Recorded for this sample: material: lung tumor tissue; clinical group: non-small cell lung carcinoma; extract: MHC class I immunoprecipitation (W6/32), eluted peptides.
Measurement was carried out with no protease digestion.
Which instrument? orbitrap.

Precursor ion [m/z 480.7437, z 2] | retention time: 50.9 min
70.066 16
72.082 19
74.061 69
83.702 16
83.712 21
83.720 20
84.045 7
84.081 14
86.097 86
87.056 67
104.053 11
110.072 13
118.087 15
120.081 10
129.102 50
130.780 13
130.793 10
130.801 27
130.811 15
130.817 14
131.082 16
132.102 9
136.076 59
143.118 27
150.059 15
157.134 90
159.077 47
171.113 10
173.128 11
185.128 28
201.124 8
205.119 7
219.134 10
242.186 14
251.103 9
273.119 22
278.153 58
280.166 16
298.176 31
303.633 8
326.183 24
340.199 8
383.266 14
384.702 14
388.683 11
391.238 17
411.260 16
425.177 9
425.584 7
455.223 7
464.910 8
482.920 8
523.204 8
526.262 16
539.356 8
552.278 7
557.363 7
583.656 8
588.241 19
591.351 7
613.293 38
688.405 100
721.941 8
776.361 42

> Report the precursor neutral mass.
Evaluating 2 × (m/z − 1.00728) gives 959.473 Da.

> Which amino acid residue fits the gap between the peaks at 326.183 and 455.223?
The peaks are 129.040 apart, matching glutamate (E) with residue mass 129.043.

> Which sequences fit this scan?
ALYSAEHGL
Conf.: very high, 99%

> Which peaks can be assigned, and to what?
132.102: y1
326.183: y3
455.223: y4
526.262: y5
613.293: y6
776.361: y7
388.683: y7 2+
185.128: b2
171.113: y2-H2O
157.134: a2
425.177: internal SAEH
84.045: imm. E-H2O
86.097: imm. L/I
110.072: imm. H
136.076: imm. Y

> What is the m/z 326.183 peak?
What appears at m/z 326.183 is y3, namely the last 3 residues (HGL), charge 1+.